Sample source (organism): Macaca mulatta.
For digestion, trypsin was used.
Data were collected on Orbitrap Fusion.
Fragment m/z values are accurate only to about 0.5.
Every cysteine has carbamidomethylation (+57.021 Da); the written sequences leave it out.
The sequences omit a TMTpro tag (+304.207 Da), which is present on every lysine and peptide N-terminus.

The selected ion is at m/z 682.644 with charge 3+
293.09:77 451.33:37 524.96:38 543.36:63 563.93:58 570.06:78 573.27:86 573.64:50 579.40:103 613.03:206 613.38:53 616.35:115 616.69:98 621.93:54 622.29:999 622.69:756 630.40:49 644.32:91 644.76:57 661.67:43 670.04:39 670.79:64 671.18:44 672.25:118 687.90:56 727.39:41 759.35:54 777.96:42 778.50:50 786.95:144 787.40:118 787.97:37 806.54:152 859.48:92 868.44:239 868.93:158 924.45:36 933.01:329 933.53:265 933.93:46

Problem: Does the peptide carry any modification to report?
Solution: No reportable modification.

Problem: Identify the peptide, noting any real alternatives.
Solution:
1. THCFNWHSPTYEY | 0.99

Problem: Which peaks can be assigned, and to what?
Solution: y2-H2O at 293.09; b2 at 543.36; b11 3+ at 579.40; b12 3+ at 622.29; b7 2+ at 644.32; y5 at 672.25; b8 2+ at 687.90; y6 at 759.35; b10 2+ at 786.95; b11-H2O 2+ at 859.48; b11 2+ at 868.44; b12 2+ at 933.01